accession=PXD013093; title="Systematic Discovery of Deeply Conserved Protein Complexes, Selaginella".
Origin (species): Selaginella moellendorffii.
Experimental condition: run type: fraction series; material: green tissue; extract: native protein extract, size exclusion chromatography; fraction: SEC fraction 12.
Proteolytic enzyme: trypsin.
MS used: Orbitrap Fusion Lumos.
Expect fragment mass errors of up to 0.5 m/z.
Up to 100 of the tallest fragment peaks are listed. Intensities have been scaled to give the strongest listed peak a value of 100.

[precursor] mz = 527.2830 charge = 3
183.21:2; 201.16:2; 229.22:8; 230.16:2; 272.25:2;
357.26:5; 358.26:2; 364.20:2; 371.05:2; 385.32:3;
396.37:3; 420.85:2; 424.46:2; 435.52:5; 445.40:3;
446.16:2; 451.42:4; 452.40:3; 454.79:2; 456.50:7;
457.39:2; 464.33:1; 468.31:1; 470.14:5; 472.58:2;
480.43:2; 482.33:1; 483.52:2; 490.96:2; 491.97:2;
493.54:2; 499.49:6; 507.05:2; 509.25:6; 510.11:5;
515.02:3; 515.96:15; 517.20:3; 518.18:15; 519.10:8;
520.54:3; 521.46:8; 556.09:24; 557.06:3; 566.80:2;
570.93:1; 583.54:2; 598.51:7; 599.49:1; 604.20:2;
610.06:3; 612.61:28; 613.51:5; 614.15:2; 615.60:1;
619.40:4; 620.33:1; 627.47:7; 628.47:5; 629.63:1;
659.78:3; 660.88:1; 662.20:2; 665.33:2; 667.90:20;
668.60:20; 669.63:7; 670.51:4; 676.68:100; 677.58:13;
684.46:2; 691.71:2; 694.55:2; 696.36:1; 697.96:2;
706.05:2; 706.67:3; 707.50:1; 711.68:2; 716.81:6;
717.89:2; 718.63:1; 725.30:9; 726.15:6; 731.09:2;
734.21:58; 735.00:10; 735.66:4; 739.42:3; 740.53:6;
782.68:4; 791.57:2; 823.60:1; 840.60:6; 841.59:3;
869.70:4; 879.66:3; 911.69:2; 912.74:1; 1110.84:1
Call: LDQLLQEIVDEHK
Match confidence: 0.99
Also possible: -
Mods: none
Chemical formula: C69H114N18O24
Theoretical neutral mass: 1578.8253 Da
Precursor mass error: +1.2 ppm
Share of listed intensity explained: 49%
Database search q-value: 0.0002
Neutral mass: 1578.827 Da
Order not fixed by the main ion series: V9-K13
Peak labels: {"a2": 201.16, "b2": 229.22, "b3": 357.26, "y7(2+)": 435.52, "y8(2+)": 499.49, "b9-H2O(2+)": 518.18, "y9(2+)": 556.09, "y10(2+)": 612.61, "y5": 627.47, "y11(2+)": 676.68, "y12-H2O(2+) or y12-NH3(2+)": 725.30, "y12(2+)": 734.21, "y6": 740.53, "b7": 840.60, "b7 isotope": 841.59, "y7": 869.70}